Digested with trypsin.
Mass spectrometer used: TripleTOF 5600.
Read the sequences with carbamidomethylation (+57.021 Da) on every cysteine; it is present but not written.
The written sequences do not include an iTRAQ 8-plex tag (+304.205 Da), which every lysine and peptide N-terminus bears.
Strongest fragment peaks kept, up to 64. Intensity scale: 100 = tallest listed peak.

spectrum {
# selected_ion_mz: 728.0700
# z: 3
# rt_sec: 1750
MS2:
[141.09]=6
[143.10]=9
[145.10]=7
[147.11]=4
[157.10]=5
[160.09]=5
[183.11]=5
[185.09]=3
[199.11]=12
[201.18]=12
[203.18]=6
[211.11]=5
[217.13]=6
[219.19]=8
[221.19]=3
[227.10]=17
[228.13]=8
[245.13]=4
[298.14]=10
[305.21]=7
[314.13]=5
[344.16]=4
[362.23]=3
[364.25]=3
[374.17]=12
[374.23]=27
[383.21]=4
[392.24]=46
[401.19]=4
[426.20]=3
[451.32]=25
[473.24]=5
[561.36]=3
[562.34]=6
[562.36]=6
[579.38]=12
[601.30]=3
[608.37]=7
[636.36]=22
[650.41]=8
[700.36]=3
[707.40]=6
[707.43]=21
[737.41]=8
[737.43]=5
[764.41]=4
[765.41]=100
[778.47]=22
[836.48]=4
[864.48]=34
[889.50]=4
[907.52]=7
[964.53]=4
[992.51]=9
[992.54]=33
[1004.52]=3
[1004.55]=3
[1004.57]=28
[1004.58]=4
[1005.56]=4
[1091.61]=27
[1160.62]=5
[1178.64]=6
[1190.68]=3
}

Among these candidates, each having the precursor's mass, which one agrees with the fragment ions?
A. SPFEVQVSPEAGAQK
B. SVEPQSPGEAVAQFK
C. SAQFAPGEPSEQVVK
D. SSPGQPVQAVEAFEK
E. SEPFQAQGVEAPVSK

SPFEVQVSPEAGAQK (A).

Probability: 99%
Fragment matches: 451.32 -> y1, 579.38 -> y2, 650.41 -> y3, 707.43 -> y4, 778.47 -> y5, 907.52 -> y6, 1004.57 -> y7, 1190.68 -> y9, 392.24 -> b1, 636.36 -> b3, 765.41 -> b4, 864.48 -> b5, 992.54 -> b6, 1091.61 -> b7, 1178.64 -> b8, 562.36 -> y2-NH3, 889.50 -> y6-H2O, 1160.62 -> b8-H2O, 364.25 -> a1, 608.37 -> a3, 836.48 -> a5, 157.10 -> internal SP-CO, 185.09 -> internal SP, 199.11 -> internal PE-CO, 217.13 -> internal PF-CO, 227.10 -> internal PE, 228.13 -> internal VQ, 245.13 -> internal PF, 298.14 -> internal PEA, 314.13 -> internal SPE, 374.17 -> internal PFE, 426.20 -> internal PEAGA, 473.24 -> internal PFEV, 601.30 -> internal PFEVQ, 305.21 -> cleaved tag